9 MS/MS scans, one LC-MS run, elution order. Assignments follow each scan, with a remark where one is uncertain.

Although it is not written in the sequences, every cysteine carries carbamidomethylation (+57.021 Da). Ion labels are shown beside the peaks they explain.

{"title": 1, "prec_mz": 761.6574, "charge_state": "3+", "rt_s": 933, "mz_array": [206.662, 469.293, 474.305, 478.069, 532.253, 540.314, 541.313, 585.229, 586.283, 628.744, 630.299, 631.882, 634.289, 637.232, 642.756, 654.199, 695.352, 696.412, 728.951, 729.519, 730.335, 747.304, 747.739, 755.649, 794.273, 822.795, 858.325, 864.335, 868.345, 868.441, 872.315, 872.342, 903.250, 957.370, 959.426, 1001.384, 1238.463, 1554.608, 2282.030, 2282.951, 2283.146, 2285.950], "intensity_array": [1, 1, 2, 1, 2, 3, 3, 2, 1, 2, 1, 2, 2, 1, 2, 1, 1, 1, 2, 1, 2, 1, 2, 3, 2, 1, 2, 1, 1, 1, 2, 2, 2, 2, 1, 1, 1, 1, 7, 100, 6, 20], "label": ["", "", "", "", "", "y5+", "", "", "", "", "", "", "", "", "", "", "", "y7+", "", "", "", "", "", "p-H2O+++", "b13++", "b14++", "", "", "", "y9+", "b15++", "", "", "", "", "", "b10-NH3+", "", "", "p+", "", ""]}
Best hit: RQGSEHTY(+79.97)ESCGDGVPAPQK
Estimated confidence: outside chance, 30%
Competing matches: RQGSEHTYES(+79.97)CGDGVPAPQK [outside chance, 25%]

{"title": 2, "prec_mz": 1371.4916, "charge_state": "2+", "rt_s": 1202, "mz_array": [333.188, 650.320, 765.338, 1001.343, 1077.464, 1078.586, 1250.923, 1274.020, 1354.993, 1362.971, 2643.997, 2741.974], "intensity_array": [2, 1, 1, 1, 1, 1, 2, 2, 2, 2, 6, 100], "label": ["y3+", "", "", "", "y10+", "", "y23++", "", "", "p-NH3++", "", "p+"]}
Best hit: LQEEGGGS(+79.97)DEEETGS(+79.97)PSEDGMQSAR
Estimated confidence: outside chance, 35%
Competing matches: LQEEGGGSDEEET(+79.97)GS(+79.97)PSEDGMQSAR [outside chance, 20%]

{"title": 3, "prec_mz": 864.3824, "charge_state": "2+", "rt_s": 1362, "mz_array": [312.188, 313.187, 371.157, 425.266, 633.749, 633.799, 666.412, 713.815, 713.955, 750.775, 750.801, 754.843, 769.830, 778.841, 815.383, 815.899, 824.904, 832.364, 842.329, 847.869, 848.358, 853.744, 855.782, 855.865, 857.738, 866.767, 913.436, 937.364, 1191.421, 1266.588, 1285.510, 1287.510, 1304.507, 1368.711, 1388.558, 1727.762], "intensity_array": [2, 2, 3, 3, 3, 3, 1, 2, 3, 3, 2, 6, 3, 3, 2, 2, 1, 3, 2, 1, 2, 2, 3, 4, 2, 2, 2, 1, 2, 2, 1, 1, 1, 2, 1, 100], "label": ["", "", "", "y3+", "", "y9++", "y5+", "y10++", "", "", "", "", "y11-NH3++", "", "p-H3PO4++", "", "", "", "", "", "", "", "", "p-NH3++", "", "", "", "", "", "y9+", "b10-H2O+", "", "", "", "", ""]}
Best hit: TAECTQY(+79.97)QQILHR
Estimated confidence: favoured, 75%
Competing matches: TAECT(+79.97)QYQQILHR [outside chance, 15%]
From protein: Calcium-responsive transactivator (SS18L1, O75177)

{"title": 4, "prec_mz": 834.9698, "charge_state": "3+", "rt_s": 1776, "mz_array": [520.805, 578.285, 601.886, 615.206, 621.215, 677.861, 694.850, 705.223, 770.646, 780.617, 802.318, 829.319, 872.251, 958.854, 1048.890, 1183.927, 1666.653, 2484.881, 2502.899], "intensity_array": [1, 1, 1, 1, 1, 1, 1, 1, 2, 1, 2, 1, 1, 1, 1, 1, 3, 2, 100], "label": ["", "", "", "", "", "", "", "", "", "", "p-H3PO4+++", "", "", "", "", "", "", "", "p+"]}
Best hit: HEDFS(+79.97)GGIDFKGSSDDEEES(+79.97)R
Estimated confidence: outside chance, 15%
Competing matches: HEDFSGGIDFKGSS(+79.97)DDEEES(+79.97)R [outside chance, 10%]; HEDFS(+79.97)GGIDFKGSS(+79.97)DDEEESR [outside chance, 10%]; HEDFSGGIDFKGS(+79.97)SDDEEES(+79.97)R [outside chance, 10%]

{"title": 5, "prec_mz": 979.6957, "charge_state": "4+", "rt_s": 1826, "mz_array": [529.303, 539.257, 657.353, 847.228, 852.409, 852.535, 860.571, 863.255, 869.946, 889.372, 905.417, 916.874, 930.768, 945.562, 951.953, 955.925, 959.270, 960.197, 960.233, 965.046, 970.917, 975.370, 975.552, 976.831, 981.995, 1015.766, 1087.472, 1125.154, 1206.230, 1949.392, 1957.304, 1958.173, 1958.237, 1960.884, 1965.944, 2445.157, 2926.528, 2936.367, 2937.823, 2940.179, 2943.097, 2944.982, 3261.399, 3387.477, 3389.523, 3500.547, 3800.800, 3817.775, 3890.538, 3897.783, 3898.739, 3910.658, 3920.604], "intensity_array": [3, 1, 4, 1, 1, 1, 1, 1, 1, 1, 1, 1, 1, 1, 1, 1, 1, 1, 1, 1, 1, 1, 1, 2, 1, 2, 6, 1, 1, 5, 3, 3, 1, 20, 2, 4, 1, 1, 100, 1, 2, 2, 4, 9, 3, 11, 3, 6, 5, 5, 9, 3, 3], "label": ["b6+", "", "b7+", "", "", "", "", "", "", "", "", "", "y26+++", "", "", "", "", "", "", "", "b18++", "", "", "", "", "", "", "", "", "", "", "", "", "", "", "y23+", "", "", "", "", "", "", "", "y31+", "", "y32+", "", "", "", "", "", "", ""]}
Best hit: SGSALLQS(+79.97)QSSTEDPKDEPAELKPDSEDLSSQSSASK
Estimated confidence: outside chance, 5%
Competing matches: SGSALLQSQS(+79.97)STEDPKDEPAELKPDSEDLSSQSSASK [outside chance, 5%]; SGSALLQSQSS(+79.97)TEDPKDEPAELKPDSEDLSSQSSASK [outside chance, 5%]; SGSALLQSQSSTEDPKDEPAELKPDSEDLSSQS(+79.97)SASK [outside chance, 5%]

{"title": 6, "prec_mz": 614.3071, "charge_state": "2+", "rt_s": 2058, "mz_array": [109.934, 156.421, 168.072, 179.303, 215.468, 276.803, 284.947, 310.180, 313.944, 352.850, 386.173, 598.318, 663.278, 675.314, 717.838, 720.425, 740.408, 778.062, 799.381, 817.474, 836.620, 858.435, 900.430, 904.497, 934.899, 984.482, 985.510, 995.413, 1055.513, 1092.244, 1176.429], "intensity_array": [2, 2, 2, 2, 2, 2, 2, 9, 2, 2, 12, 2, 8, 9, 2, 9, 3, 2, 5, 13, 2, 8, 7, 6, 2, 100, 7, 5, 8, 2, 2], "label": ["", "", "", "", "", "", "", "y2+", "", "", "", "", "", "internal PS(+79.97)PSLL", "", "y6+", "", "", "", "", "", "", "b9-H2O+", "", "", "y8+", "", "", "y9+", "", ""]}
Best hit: TAAPS(+79.97)PSLLYK
Estimated confidence: probable, 85%
Matched intensity: 60%
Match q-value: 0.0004
From protein: Death-inducer obliterator 1 (DIDO1, Q9BTC0)

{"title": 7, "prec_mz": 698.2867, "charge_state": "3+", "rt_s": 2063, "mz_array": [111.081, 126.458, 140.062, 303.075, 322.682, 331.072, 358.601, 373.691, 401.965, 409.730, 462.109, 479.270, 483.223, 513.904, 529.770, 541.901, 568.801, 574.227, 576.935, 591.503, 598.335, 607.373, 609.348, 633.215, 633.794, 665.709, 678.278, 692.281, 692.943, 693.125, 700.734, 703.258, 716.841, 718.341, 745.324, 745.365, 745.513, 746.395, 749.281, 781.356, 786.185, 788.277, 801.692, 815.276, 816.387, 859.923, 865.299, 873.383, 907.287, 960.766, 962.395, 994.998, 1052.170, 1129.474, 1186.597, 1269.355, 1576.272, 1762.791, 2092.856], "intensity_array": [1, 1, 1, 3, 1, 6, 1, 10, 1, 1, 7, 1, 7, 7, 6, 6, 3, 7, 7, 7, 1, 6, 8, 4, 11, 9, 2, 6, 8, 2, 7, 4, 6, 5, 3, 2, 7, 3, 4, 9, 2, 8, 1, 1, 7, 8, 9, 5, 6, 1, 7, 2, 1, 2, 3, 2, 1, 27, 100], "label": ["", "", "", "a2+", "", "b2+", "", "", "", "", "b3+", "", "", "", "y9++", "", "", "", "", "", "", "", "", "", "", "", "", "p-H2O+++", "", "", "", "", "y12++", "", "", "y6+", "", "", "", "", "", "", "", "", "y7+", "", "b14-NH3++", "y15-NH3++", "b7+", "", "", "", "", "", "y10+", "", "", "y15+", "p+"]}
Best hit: SY(+79.97)MAQMDQELAHTCISK
Estimated confidence: probable, 85%
Matched intensity: 51%
From protein: Protein ecdysoneless homolog (ECD, O95905)

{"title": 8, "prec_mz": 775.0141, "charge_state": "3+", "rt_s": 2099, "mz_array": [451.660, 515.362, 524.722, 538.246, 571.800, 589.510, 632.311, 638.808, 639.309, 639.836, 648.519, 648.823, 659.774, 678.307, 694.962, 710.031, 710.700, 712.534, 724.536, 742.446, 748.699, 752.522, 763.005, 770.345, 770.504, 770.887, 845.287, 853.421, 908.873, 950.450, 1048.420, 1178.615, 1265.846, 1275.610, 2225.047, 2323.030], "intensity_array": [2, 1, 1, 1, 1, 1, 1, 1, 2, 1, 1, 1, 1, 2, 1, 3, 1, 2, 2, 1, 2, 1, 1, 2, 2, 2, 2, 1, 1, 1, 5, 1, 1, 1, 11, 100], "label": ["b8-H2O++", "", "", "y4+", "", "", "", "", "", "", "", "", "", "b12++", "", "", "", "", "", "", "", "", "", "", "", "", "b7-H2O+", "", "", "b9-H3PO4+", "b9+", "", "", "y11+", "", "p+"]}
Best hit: RLS(+79.97)S(+79.97)ASTGKPPLSVEDDFEK
Estimated confidence: outside chance, 15%
Competing matches: RLS(+79.97)SAS(+79.97)TGKPPLSVEDDFEK [outside chance, 15%]; RLSS(+79.97)AS(+79.97)TGKPPLSVEDDFEK [outside chance, 10%]; RLS(+79.97)SAST(+79.97)GKPPLSVEDDFEK [outside chance, 5%]

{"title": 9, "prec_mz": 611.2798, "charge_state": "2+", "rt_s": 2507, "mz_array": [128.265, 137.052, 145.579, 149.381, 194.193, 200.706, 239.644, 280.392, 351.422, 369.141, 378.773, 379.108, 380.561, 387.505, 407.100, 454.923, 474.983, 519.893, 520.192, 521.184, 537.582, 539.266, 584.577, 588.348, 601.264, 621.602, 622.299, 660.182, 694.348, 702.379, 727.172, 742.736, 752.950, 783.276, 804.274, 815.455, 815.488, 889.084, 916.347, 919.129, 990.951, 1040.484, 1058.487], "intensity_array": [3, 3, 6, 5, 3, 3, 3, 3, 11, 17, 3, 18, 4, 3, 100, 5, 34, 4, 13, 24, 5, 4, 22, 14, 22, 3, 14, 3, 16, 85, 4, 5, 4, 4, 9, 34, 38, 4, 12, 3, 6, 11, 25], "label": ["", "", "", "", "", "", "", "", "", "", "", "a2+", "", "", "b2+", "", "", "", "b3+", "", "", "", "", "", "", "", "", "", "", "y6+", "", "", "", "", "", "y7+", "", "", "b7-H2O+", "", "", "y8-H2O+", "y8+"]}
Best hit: YY(+79.97)IDADLLR
Estimated confidence: probable, 85%
Matched intensity: 49%
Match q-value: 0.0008
From protein: Nucleoporin p54 (NUP54, Q7Z3B4)

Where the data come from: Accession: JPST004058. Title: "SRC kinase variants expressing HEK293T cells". The analysed material came from Homo sapiens. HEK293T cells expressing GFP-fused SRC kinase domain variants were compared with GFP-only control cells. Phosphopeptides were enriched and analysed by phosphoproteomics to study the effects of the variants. Sample conditions: strain: HEK293T; material: cell lysate; extract: TiO2 phosphopeptide enrichment. The peptides result from digestion with trypsin.